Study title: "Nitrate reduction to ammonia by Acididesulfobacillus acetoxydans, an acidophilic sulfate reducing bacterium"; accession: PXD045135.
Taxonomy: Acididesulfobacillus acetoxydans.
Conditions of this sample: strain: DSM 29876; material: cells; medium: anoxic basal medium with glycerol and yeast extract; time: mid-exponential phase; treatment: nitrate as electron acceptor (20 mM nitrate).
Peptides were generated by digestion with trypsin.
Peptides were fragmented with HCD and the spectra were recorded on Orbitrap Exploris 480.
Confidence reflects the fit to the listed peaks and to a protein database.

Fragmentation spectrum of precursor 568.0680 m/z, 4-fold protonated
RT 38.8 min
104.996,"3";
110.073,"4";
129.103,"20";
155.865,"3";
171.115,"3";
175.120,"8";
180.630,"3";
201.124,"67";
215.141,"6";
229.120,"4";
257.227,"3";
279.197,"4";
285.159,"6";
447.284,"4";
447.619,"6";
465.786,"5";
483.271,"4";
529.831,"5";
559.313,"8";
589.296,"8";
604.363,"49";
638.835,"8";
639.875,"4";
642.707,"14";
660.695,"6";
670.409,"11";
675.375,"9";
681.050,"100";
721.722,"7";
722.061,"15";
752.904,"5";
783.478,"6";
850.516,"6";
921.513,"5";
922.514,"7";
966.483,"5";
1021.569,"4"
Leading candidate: DIDDVRESPALKIMELLRR
Confidence: highly likely
Next best: nothing close
Elemental formula: C97H169N29O31S
Intensity explained: 61%
Bonds covered: 8 of 18
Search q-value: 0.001
Protein match: UDP-N-acetyl-D-glucosamine 6-dehydrogenase (DEACI_0263, A0A8S0XUQ6)
Residues: 351-369
Neutral mass: 2268.243 Da
Order not shown by the fragments: D1-I2, V5-S8, P9-L11, I13-E15, L16-R18
Annotation: y1 at 175.120, a2 at 201.124, b2 at 229.120, y4^2+ at 279.197, y11^3+ at 447.284, y11^3+ iso1 at 447.619, y7^2+ at 465.786, y8^2+ at 529.831, y15^3+ at 604.363, y16^3+ at 642.707, y17^3+ at 681.050